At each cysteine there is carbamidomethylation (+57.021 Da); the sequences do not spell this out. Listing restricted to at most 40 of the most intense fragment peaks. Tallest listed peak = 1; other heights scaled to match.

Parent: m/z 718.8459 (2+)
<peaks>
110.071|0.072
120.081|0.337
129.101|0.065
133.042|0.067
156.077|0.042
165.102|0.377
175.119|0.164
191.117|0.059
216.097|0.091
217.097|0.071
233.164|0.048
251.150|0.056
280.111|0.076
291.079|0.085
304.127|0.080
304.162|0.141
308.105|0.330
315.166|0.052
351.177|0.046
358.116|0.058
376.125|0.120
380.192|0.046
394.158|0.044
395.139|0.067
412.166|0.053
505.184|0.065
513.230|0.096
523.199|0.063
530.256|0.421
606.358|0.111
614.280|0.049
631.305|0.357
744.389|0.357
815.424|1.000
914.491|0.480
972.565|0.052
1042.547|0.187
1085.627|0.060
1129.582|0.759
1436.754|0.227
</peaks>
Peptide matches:
#1 FCSQVALTPEER - 99%
Modified residues: only the fixed ones
Formula: C61H97N17O21S
Monoisotopic mass: 1435.6766 Da
Error: +0.5 ppm
Share of listed intensity explained: 77%
Bond coverage: 9 of 11
Order not shown by the fragments: F1-C2, P9-E10
Peak annotations: {"815.424": "y7", "1129.582": "y10", "914.491": "y8", "530.256": "y4", "744.389": "y6", "631.305": "y5", "120.081": "imm. F", "308.105": "b2", "1042.547": "y9", "175.119": "y1", "304.162": "y2", "376.125": "int. CSQ", "513.230": "y4-NH3", "216.097": "int. SQ", "280.111": "a2", "133.042": "imm. C(cam)", "395.139": "b3", "505.184": "b4-H2O", "523.199": "b4", "358.116": "int. CSQ-H2O", "315.166": "int. SQV", "614.280": "y5-NH3"}

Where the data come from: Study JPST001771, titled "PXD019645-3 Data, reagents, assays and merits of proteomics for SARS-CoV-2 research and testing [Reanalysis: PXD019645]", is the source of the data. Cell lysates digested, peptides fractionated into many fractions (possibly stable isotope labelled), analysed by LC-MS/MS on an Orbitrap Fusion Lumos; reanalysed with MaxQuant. Experimental condition: material: cells. Peptides were generated by digestion with trypsin. Instrument | Orbitrap Fusion Lumos.